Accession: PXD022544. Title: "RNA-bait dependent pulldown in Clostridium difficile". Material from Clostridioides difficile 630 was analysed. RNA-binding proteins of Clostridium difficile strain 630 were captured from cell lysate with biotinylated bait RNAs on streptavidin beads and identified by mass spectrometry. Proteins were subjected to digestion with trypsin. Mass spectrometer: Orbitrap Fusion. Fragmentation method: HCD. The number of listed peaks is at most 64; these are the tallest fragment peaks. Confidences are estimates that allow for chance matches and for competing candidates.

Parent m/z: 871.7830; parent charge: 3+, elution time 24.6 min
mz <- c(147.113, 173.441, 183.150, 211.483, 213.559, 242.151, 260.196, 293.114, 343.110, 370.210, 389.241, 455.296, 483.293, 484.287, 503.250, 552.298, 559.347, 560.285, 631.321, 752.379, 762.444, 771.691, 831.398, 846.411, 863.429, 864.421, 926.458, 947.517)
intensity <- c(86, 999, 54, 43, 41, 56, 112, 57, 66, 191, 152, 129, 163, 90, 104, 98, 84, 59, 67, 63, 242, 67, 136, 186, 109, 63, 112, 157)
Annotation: y1 +K 147.113, y2 +I 260.196, y3 +E 389.241, y4 +Y 552.298, y6 +PI 762.444, y8 +GQ 947.517, b4 484.287, b5 +M(ox) 631.321, b7 +SQ 846.411, b17++ 926.458, b9-H2O++ 560.285, int(PIYE) 503.250
Peptide call: VRDLM(ox)SQKYTGGSQVGQPIYEIK
Certainty: highly likely
Competing matches: nothing close
Modifications: oxidation on M5; Elemental formula: C114H185N31O37S; Calculated monoisotopic mass: 2612.3268 Da; Error: +0.1 ppm; Bonds covered: 9 of 22; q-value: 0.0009; Protein: Cell wall binding protein cwp2 (cwp2, Q183M5); Location: 47-69; Protein's organism: Clostridioides difficile; Precursor neutral mass: 2612.327 Da